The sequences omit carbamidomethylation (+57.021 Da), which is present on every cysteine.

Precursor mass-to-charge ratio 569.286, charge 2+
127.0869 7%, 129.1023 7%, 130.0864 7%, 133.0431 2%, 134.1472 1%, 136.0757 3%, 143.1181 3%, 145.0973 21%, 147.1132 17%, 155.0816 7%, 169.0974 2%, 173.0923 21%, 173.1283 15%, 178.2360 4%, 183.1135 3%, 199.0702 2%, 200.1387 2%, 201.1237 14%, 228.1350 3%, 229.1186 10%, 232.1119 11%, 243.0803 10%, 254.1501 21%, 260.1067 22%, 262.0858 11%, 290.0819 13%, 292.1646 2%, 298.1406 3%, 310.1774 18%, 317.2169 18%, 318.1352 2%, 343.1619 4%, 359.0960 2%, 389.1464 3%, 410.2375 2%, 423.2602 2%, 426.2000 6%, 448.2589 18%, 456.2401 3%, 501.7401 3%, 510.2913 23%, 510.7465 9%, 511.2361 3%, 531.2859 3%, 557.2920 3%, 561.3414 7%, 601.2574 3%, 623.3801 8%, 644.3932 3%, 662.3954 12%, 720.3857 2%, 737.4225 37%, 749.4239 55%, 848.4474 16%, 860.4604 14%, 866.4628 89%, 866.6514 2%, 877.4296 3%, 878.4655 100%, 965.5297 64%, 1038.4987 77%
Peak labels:
m/z 147.1132: y1
m/z 317.2169: y3
m/z 448.2589: y4
m/z 561.3414: y5
m/z 662.3954: y6
m/z 749.4239: y7
m/z 878.4655: y8
m/z 1038.4987: y9
m/z 260.1067: b2
m/z 389.1464: b3
m/z 129.1023: y1-H2O
m/z 130.0864: y1-NH3
m/z 860.4604: y8-H2O
m/z 510.7465: y9-H2O++
m/z 511.2361: y9-NH3++
m/z 232.1119: a2
m/z 262.0858: internal CE-CO
m/z 290.0819: internal CE
m/z 133.0431: imm(C(cam))
Best candidate: VCESTLMGIK, 0.99
PTMs: only the fixed ones; Calculated mass: 1136.5570 Da; Explained intensity: 47%; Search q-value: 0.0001; Taxon: Trichoplusia ni; Residues the ladder does not order: G8-I9

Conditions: Species in the dataset: Spodoptera frugiperda and Trichoplusia ni. Experimental condition: strain: High Five; material: cells; extract: tryptic peptides, high pH reversed-phase prefractionated; method: MaxQuant Andromeda peak list, HCD FTMS. Enzymatic digestion was performed using trypsin. The peak lists were processed by MaxQuant, which moves fragments of known charge to their 1+ m/z.